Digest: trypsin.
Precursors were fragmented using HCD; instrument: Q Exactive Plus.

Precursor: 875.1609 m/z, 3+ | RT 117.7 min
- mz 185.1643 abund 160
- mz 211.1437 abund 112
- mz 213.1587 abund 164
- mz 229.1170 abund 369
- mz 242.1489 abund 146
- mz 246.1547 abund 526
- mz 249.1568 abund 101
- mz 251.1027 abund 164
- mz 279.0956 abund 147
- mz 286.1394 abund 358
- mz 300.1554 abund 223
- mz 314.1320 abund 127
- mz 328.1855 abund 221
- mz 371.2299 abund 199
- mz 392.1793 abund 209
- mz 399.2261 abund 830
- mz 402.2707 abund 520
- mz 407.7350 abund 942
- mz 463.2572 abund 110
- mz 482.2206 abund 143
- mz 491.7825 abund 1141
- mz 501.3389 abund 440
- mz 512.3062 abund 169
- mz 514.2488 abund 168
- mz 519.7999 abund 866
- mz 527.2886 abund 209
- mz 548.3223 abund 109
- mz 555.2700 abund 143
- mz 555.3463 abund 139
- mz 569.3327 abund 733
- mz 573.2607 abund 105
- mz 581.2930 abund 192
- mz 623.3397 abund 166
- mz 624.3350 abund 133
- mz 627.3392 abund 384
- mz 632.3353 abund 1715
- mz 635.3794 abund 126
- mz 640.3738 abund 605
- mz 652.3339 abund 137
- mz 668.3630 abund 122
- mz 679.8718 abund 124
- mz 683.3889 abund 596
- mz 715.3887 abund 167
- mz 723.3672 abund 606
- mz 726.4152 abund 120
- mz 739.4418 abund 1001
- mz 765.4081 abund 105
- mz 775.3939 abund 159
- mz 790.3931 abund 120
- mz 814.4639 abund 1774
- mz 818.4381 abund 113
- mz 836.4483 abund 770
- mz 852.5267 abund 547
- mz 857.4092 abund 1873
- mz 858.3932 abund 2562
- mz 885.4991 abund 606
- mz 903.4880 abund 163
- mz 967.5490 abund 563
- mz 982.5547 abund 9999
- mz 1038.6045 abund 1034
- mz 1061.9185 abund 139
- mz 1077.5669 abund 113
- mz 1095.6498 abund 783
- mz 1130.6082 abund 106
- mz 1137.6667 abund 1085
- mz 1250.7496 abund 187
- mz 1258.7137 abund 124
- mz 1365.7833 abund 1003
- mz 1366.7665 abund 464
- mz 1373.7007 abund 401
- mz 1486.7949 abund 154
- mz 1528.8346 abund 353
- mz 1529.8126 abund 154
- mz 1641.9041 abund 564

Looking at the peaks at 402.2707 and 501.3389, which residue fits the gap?
Observed 99.0682, residue mass 99.0684, matched to valine (V).

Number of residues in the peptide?
25 amino acid residues.

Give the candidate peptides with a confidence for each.
  NKGVQLVLDAVLDYLPAPTDVAAIK [almost certain]

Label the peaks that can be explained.
185.1643 (int. LV-CO), 211.1437 (int. LP), 213.1587 (int. LV), 229.1170 (int. LD), 242.1489 (int. QL), 251.1027 (int. DY-CO), 279.0956 (int. DY), 286.1394 (int. DAV), 300.1554 (int. LDA), 314.1320 (int. PTD), 328.1855 (int. VLD), 392.1793 (int. LDY), 399.2261 (y8-NH3²⁺), 402.2707 (y4), 407.7350 (y8²⁺), 482.2206 (int. PAPTD), 491.7825 (y10²⁺), 501.3389 (y5), 519.7999 (b10²⁺), 527.2886 (b5), 548.3223 (y11²⁺), 569.3327 (b11²⁺), 581.2930 (int. PAPTDV), 623.3397 (b6-NH3), 640.3738 (b6), 683.3889 (b13²⁺), 739.4418 (b7), 814.4639 (y8), 852.5267 (b8), 885.4991 (y9), 967.5490 (b9), 982.5547 (y10), 1038.6045 (b10), 1095.6498 (y11), 1137.6667 (b11), 1250.7496 (b12), 1258.7137 (y12), 1365.7833 (b13), 1486.7949 (y14), 1528.8346 (b14), 1641.9041 (b15)

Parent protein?
Elongation factor G (fusA, P80868, Bacillus subtilis), residues 264 to 288.